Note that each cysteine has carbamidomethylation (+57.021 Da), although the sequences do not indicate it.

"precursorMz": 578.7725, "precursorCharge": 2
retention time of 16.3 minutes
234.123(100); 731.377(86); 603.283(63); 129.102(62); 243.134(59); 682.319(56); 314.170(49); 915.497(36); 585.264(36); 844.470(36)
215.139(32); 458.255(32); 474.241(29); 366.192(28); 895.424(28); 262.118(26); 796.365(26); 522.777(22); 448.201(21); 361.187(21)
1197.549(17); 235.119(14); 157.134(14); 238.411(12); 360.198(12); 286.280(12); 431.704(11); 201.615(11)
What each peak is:
m/z 448.20: y4
m/z 585.26: y5 +H
m/z 682.32: y6 +P
m/z 796.37: y7 +N
m/z 262.12: b2 +NF
m/z 361.19: b3 +V
m/z 895.42: b8
m/z 129.10: y1-H2O
m/z 234.12: a2
Call: NFVNPHEGDK
Certainty: 99%
Mods: none | Molecular formula: C50H73N15O17 | Precursor mass error: -0.4 ppm | Matched intensity: 40% | Backbone bonds with an ion: 6 of 9 | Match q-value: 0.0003 | Residues the ladder does not order: N1-F2, E7-G8, D9-K10
Likely co-fragmented peptide: LEALKENGGAR, charge 2, m/z 579.32; its peaks: b2 243.13, b3 314.17, y4 360.20, y5 474.24, y6 603.28, y7 731.38, y8 844.47, y9 915.50

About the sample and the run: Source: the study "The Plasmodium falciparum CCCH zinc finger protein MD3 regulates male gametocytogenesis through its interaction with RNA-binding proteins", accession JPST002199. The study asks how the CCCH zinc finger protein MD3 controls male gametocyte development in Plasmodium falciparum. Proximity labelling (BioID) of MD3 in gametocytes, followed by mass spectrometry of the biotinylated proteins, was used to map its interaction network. The sample: organism: Plasmodium falciparum. Protein digestion was performed with trypsin. The spectra were recorded with HCD fragmentation.